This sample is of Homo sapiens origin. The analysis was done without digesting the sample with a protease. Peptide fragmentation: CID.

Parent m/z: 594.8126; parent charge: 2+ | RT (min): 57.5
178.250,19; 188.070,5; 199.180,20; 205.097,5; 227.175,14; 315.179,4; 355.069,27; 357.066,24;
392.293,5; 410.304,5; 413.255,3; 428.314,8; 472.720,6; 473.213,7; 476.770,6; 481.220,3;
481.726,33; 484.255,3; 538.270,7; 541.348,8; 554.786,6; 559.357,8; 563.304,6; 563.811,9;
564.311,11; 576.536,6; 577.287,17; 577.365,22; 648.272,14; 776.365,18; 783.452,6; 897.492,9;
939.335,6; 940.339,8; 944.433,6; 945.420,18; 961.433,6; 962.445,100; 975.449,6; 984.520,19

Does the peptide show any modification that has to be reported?
None.

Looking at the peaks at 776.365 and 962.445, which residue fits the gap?
Taking the difference yields 186.080, in agreement with tryptophan (W), residue mass 186.079.

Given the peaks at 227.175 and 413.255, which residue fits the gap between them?
The separation is 186.080, consistent with tryptophan (W) at residue mass 186.079.

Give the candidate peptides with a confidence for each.
LIWKNQNSW
Conf.: 0.99

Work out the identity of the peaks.
a2 at 199.180, y1 at 205.097, b2 at 227.175, internal WK at 315.179, b3 at 413.255, y7-H2O²⁺ at 472.720, y7-NH3²⁺ at 473.213, y7²⁺ at 481.726, b8-NH3²⁺ at 484.255, y8²⁺ at 538.270, b4 at 541.348, y5 at 648.272, y6 at 776.365, b6 at 783.452, b7 at 897.492, y7-H2O at 944.433, y7-NH3 at 945.420, y7 at 962.445, b8 at 984.520

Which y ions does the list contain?
y1, y5, y6, y7 and y8.